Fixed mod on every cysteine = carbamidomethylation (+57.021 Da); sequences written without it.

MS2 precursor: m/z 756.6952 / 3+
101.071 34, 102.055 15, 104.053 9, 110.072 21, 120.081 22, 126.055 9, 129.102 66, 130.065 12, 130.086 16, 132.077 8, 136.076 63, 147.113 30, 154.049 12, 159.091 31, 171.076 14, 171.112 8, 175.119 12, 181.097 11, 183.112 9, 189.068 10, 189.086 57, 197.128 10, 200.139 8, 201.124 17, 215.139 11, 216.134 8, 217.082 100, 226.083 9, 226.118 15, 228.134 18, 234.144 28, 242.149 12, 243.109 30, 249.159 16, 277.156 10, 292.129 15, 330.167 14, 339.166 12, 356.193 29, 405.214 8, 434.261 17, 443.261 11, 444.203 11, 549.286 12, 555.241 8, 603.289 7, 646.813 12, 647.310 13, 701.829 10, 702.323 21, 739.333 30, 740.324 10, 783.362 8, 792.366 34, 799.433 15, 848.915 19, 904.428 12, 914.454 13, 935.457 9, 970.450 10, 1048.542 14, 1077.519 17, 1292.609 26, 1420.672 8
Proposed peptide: SELNQLYQSQYN[Deamidated]HLDSLSK
Chance of being right: 99%
Modified residues: deamidation on N12
Formula: C98H150N26O36
Calculated monoisotopic mass: 2267.0706 Da
Neutral mass: 2267.064 Da
Residues whose order the peaks leave open: S1-E2, H13-L14, S16-L17
Marked peaks:
101.071,immonium Q
102.055,immonium E
110.072,immonium H
129.102,y1-H2O+
130.086,y1-NH3+
136.076,immonium Y
147.113,y1+
183.112,int(SL-H2O)
189.086,a2+
200.139,int(LN-CO)
201.124,int(SL)
216.134,y2-H2O+
217.082,b2+
228.134,int(LN)
234.144,y2+
242.149,int(QL)
243.109,int(NQ)
249.159,int(LY-CO)
277.156,int(LY)
292.129,int(YQ)
330.167,b3+
356.193,int(LNQ)
405.214,int(QLY)
434.261,y4+
444.203,b4+
549.286,y5+
555.241,b5-NH3+
603.289,y10++
646.813,y11++
647.310,y11++ iso1
701.829,y12-H2O++
702.323,y12-NH3++
783.362,y13-H2O++
792.366,y13++
799.433,y7+
848.915,y14++
904.428,y15-NH3++
914.454,y8+
1077.519,y9+
1292.609,y11+
1420.672,y12+

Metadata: The sample material stems from Homo sapiens. Experimental condition: material: ejaculated spermatozoa. Enzymatic digestion was performed using trypsin. The fragmentation method was HCD.